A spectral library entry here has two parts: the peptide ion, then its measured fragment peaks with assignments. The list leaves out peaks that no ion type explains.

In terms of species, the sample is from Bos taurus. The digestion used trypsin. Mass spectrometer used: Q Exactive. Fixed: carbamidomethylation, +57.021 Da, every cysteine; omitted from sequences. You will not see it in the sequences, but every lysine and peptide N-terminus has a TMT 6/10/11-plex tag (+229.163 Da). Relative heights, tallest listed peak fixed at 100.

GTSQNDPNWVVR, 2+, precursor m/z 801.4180
158.093	5 y1-NH3
159.092	23 immonium W
175.119	35 y1
230.170	45 tag ion
257.160	5 y2-NH3
274.187	4 y2
287.192	8 b1
360.245	4 a2
388.238	6 b2
398.182	14 internal PNW
475.271	5 b3
497.251	6 internal PNWV
603.330	6 b4
717.375	7 b5
753.403	5 y6-NH3
770.430	100 y6
815.374	4 b6-NH3
832.399	68 b6
1043.493	9 b8
Confidence in the match: firm, 99%

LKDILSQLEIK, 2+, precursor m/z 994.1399
101.072	5 immonium Q
102.056	4 immonium E
230.171	100 tag ion
315.259	6 a1
343.254	7 b1
376.276	45 y1
489.361	19 y2
618.405	7 y3
700.514	6 b2
731.489	5 y4
749.969	5 b9^2+
750.466	6 b9^2+ M+1
815.540	26 b3
823.020	3 y10^2+
928.626	6 b4
946.578	6 y6
985.142	4 p-H2O^2+
985.641	8 p-H2O^2+ M+1
1041.711	7 b5
1059.658	3 y7
1128.741	3 b6
1172.748	5 y8
1256.804	5 b7
1369.894	4 b8
1498.929	6 b9
Confidence in the match: firm, 99%

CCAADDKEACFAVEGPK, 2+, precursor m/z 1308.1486
230.170	100 tag ion
362.206	6 a1
376.276	18 y1
390.201	10 b1
473.329	26 y2
530.350	53 y3
550.231	6 b2
593.273	3 a3
621.269	6 b3
641.383	5 y4-H2O
659.392	19 y4
692.305	4 b4
758.461	7 y5
807.332	12 b5
829.499	5 y6
847.471	5 y11^2+
904.985	3 y12^2+
905.486	6 y12^2+ M+1
905.986	10 y12^2+ M+2
922.358	12 b6
1207.635	3 y9
1208.634	3 y9 M+1
Confidence in the match: firm, 99%

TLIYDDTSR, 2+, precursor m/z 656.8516
112.087	14 immonium R-NH3
136.076	33 immonium Y
158.092	31 y1-NH3
161.092	4 internal TS-CO
171.076	4 internal TS-H2O
175.119	76 y1
189.087	7 internal TS
230.170	100 tag ion
245.124	19 y2-NH3
262.151	11 y2
279.097	6 internal YD
303.223	19 a1
331.218	45 b1
345.191	10 y3-H2O
346.169	6 y3-NH3
363.199	92 y3
394.124	8 internal YDD
416.308	10 a2
426.291	4 b2-H2O
444.302	49 b2
461.195	6 y4-NH3
478.226	49 y4
529.393	7 a3
557.386	43 b3
593.256	4 y5
647.844	8 p-H2O^2+
720.449	11 b4
739.284	3 y6-NH3
756.315	10 y6
835.476	22 b5
869.398	10 y7
950.503	30 b6
982.484	14 y8
1051.554	5 b7
Confidence in the match: firm, 99%